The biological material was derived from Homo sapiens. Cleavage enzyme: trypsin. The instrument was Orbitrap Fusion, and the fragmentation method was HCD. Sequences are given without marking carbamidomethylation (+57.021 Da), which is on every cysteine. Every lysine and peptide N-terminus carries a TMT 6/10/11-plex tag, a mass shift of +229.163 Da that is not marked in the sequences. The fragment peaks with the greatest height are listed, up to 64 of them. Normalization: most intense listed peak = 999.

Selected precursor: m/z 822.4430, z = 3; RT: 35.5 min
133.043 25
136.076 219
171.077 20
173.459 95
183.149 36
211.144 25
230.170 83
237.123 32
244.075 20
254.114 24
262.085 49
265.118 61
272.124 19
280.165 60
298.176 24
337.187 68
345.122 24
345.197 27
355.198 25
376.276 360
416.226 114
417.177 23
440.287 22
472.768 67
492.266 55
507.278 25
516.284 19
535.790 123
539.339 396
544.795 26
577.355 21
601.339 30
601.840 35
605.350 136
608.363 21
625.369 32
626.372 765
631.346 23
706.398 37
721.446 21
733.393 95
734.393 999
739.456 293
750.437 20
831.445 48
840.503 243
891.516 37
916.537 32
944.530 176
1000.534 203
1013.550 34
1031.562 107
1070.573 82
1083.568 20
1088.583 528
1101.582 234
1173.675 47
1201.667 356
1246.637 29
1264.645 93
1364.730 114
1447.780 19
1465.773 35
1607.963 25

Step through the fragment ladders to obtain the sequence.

For precursor m/z 822.4430 and charge 3+: neutral mass 2464.307 Da.

y ladder, read from the C-terminal end, beginning with water plus a proton (19.018):
y1 376.276: +357.258 = K(+229.16)
y2 539.339: +163.063 = Y
y3 626.372: +87.033 = S
y4 739.456: +113.084 = L/I
y5 840.503: +101.047 = T
y6 1000.534: +160.031 = C(+57.02)
y7 1101.582: +101.048 = T
y8 1264.645: +163.063 = Y
Mass difference, last y ion to MH+: 1200.67 = a gap, left open

b series | from N-terminus | start H+ (1.007):
b1 345.197: +344.190 = D with the terminal +229.16
b2 492.266: +147.069 = F
b3 605.350: +113.084 = L/I
b4 734.393: +129.043 = E
b5 831.445: +97.052 = P
b6 944.530: +113.085 = L/I
b7 1031.562: +87.032 = S
b8 1088.583: +57.021 = G
b9 1201.667: +113.084 = L/I
b10 1364.730: +163.063 = Y
b11 1465.773: +101.043 = T

The matching sequence is DFLEPLSGLYTCTLSYK, which has a calculated mass of 2464.297 Da. The masses do not tell L from I, so that choice is not read from the ladders.

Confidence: confident
Annotated peaks:
b4 734.393
y3 626.372
b8 1088.583
y2 539.339
y1 376.276
b9 1201.667
y4 739.456
y5 840.503
y7 1101.582
imm. Y 136.076
y6 1000.534
b6 944.530
b3 605.350
b10 1364.730
b7 1031.562
y8 1264.645
cleaved tag 230.170
b8-H2O 1070.573
internal YT 265.118
internal PLS-H2O 280.165
b2 492.266
internal TC 262.085
b5 831.445
a9 1173.675
a4 706.398
internal PL-CO 183.149
b11 1465.773
b7-H2O 1013.550
internal YT-CO 237.123
a6 916.537
y8-H2O 1246.637
b1 345.197
internal PL 211.144
internal PLSG 355.198
imm. C(cam) 133.043
internal PLS 298.176
internal PLSGLY 631.346
y3-H2O 608.363
y4-H2O 721.446
a3 577.355
internal TC-H2O 244.075
y7-H2O 1083.568
b11-H2O 1447.780